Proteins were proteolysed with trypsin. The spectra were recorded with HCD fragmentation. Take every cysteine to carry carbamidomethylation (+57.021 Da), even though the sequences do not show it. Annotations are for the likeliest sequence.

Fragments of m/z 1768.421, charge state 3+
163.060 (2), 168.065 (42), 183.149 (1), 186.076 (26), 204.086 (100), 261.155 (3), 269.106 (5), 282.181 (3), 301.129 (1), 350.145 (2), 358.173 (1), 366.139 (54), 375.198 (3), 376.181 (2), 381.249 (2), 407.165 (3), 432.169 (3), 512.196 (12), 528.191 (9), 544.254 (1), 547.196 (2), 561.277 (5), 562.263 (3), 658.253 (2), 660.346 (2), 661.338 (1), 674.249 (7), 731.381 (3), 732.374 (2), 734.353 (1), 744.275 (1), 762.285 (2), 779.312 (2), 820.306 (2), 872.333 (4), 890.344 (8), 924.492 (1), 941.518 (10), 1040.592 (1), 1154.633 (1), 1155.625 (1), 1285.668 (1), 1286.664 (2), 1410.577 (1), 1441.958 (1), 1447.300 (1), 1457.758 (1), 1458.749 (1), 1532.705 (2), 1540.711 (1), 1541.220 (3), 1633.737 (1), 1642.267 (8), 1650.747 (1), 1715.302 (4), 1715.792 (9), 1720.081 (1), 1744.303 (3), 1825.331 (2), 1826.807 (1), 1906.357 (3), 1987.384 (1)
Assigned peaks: HexNAc-2H2O oxonium = 168.065, HexNAc-H2O oxonium = 186.076, HexNAc oxonium = 204.086, y(3) = 261.155, b(2) = 269.106, int(PIA) = 282.181, int(HY) = 301.129, y(4)-NH3 = 358.173, HexHexNAc oxonium = 366.139, y(4) = 375.198, int(VPIA) = 381.249, b(3) = 432.169, HexHexNAcFuc oxonium = 512.196, Hex2HexNAc oxonium = 528.191, y(5)-NH3 = 544.254, b(4) = 547.196, y(5) = 561.277, y(6) = 660.346, y(7) = 731.381, int(PPYYNV) = 734.353, b(6)-H2O = 744.275, b(6) = 762.285, b(7)-H2O = 872.333, b(7) = 890.344, y(9)-NH3 = 924.492, y(9) = 941.518, y(10) = 1040.592, y(11) = 1154.633, y(12) = 1285.668, y(12) iso1 = 1286.664, b(11) = 1410.577, y(14) = 1457.758, y(14) iso1 = 1458.749, Y0(2+) = 1540.711, Y0(2+) iso1 = 1541.220, Y1(2+) = 1642.267, Y1+Fuc(2+) = 1715.302, Y1+Fuc(2+) iso1 = 1715.792
Top candidate: MHYDQSQPPYYNVTAMNVPIAVWNGGK plus an N-glycan near 2223 Da; its composition is open
Match confidence: 0.90
Neutral mass: 5302.241 Da